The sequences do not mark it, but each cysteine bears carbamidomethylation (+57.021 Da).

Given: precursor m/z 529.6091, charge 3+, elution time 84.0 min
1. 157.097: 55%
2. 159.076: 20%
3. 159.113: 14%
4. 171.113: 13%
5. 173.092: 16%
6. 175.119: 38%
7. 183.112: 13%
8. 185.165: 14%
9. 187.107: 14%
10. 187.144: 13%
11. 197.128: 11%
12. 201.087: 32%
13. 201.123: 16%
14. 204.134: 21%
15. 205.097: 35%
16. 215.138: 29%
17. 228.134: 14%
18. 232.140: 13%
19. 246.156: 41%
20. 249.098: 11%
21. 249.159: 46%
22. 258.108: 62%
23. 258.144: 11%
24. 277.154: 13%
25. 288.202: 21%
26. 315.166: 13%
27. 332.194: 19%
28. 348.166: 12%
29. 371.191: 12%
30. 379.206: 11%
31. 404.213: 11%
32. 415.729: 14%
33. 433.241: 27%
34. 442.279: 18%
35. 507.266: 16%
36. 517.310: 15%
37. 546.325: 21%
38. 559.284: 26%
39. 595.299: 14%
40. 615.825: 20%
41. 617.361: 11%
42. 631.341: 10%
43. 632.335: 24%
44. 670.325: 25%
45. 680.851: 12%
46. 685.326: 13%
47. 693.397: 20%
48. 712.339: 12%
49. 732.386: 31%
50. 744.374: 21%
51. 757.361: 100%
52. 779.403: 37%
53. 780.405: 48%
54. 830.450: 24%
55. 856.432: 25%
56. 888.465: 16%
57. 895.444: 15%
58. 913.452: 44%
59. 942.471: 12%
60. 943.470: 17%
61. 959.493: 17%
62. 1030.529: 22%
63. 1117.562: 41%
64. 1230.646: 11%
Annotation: y3 (332.19); y4 (433.24); y5 (546.33); y6 (693.40); y7 (830.45); y7²⁺ (415.73); y8 (959.49); y9 (1030.53); y10 (1117.56); y10²⁺ (559.28); y11 (1230.65); y11²⁺ (615.83); y14²⁺ (744.37); b2 (157.10); b3 (228.13); y2-NH3 (258.14); y3-NH3 (315.17); y8-NH3 (942.47); b14-NH3²⁺ (712.34); int(GAE) (258.11); int(GAEI) (371.19)
Proposed sequence: VGAEISAEHFLTGQK (99%)
Mods: none
Chemical formula: C70H111N19O23
Share of listed intensity explained: 33%
Protein's organism: Ruegeria pomeroyi
Peptide ends: one end was not made by the enzyme

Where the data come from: Species in the dataset: Alteromonas macleodii and Ruegeria pomeroyi DSS-3. Recorded for this sample: strain: DSS-3; material: cells; medium: acetate. Enzyme: trypsin. Measured on Orbitrap Fusion.